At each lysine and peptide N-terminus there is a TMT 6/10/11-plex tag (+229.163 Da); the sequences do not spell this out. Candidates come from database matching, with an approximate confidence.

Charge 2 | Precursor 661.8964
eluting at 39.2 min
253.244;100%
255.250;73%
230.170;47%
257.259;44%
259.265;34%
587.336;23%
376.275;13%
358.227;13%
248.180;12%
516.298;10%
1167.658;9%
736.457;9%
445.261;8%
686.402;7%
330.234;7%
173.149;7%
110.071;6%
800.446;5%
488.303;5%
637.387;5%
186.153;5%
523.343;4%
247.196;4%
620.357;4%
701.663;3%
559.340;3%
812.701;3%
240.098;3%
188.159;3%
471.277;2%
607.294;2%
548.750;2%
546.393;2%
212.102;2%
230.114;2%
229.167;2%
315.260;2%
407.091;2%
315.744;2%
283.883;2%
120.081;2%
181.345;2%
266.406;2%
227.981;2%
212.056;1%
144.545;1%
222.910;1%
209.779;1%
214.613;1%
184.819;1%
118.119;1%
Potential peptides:
#1 QSAAVNFK, probability 0.99
Monoisotopic mass: 1321.7760 Da | Explained intensity: 33% | Cleavages seen: 7 of 7 | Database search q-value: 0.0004 | From protein: Importin N-terminal domain-containing protein (KIW84_045479, A0A9D4XN97) | Order not fixed by the main ion series: none
Fragment annotation:
120.081	immonium F
212.102	int(SAA-H2O)
230.114	int(SAA)
230.170	cleaved tag
330.234	a1
358.227	b1
376.275	y1
445.261	b2
488.303	a3
516.298	b3
523.343	y2
559.340	a4
587.336	b4
620.357	y3-NH3
637.387	y3
686.402	b5
736.457	y4
800.446	b6

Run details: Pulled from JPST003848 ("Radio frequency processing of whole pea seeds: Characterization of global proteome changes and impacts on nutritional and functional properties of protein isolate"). The origin of the sample is Lathyrus oleraceus subsp. oleraceus. Conditions of this sample: material: seed protein isolate. Proteins were subjected to digestion with trypsin. The instrument in this experiment was Q Exactive.